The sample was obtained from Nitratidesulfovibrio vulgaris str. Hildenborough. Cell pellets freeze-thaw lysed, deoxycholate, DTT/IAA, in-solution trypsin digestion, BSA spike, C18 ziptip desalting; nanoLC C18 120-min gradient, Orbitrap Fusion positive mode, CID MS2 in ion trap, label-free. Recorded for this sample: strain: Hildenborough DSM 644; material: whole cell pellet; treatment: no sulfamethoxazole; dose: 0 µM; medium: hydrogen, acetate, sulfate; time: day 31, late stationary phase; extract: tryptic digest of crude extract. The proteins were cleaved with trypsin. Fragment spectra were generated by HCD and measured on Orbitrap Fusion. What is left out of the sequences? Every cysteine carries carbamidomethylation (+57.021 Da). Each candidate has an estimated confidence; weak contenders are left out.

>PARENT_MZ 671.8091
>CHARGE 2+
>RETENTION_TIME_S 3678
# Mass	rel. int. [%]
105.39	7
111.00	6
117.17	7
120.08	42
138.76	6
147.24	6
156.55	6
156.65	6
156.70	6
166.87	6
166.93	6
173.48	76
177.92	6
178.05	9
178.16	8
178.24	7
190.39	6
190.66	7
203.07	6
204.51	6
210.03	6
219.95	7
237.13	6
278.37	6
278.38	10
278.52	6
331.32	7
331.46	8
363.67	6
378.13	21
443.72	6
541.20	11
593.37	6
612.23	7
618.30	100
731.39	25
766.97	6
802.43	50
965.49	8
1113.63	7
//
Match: DDFYAIPSAGMR [90%]
Mods: none
Molecular formula: C59H87N15O19S
Precursor error: +1.0 ppm
Matched intensity: 50%
Cleavages seen: 4 of 11
Protein match: TonB-dependent receptor (DVU_0100, Q72FW3)
Protein's organism: Nitratidesulfovibrio vulgaris
Neutral mass: 1341.604 Da
Assigned peaks: 120.08 immonium F, 203.07 a2, 378.13 b3, 541.20 b4, 612.23 b5, 618.30 y6, 731.39 y7, 802.43 y8, 965.49 y9